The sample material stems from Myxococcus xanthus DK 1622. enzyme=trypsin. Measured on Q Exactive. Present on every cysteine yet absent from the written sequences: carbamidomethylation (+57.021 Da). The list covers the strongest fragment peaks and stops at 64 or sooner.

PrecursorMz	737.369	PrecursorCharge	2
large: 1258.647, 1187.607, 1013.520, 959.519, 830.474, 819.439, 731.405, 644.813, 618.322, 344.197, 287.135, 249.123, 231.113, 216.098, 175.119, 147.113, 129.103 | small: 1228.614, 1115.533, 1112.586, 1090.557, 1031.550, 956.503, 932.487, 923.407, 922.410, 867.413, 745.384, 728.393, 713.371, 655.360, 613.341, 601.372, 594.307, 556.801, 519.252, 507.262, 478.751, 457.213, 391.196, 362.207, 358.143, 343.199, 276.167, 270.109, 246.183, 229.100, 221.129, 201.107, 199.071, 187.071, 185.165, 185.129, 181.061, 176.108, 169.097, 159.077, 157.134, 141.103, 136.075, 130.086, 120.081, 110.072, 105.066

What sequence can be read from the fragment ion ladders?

For precursor m/z 737.369 and charge 2+: neutral mass 1472.723 Da.

y ions in order from the C-terminus, measured from water plus a proton (19.018):
y1 175.119: +156.101 = R
y3 391.196: +216.077 = possibly D + T, or E + S (order not shown)
y4 519.252: +128.056 = Q
y5 618.322: +99.070 = V
y6 731.405: +113.083 = L/I
y7 830.474: +99.069 = V
y8 959.519: +129.045 = E
y9 1090.557: +131.038 = M
y10 1187.607: +97.050 = P
y11 1258.647: +71.040 = A
Intact peptide (MH+) less the final y ion: 215.08 = possibly N + T, or Q + S (order not shown)

With a proton (1.007) as the starting point, the b ladder from the N-terminus reads:
b2 216.098: +215.091 = possibly N + T, or Q + S (order not shown)
b3 287.135: +71.037 = A

Partial sequence: {215.091}APMEVLVQ{216.077}R. Leu and Ile weigh the same, so both are written L.

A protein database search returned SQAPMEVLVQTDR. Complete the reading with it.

215.091: SQ, 215.091 by calculation
216.077: TD, 216.075 by calculation
The whole peptide comes to 1472.729 Da, against 1472.723 measured.

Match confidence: confident, 99%
Assigned peaks: 141.103 int(AP-CO), 169.097 int(AP), 175.119 y1, 199.071 b2-NH3, 201.107 int(PM-CO), 216.098 b2, 229.100 int(PM), 270.109 b3-NH3, 287.135 b3, 358.143 int(PME), 391.196 y3, 457.213 int(PMEV), 519.252 y4, 594.307 y10 2+, 618.322 y5, 731.405 y6, 830.474 y7, 959.519 y8, 1090.557 y9, 1187.607 y10, 1258.647 y11
Probably mixed in: FTLVGHSMGGQLVK (2+), giving 147.113 y1, 246.183 y2, 249.123 b2, 362.207 b3, 655.360 b6, 819.439 y8, 956.503 y9, 1013.520 y10, 1112.586 y11, 1115.533 b11, 1228.614 b12